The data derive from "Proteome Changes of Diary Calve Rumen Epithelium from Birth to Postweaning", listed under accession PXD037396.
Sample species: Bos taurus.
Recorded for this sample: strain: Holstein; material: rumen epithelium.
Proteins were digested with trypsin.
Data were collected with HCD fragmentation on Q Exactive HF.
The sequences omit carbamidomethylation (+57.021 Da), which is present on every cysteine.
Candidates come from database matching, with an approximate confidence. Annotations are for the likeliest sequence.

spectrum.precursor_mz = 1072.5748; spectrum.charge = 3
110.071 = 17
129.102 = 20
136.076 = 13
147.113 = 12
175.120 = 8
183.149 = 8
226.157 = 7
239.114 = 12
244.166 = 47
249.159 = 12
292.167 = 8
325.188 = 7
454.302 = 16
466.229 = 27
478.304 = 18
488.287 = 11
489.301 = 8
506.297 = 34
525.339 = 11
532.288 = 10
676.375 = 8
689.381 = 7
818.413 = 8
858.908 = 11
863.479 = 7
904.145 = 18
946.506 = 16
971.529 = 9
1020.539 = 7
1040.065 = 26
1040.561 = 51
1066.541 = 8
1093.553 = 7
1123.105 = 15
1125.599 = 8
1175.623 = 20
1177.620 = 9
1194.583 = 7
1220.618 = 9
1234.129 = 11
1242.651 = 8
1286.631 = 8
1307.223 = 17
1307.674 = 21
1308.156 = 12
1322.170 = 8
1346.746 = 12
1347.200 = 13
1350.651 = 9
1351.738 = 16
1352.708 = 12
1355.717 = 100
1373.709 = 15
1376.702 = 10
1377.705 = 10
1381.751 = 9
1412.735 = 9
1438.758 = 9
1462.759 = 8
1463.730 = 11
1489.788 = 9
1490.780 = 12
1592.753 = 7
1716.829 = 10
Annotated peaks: no assignments
Putative peptide: unidentified
Measured neutral mass: 3214.703 Da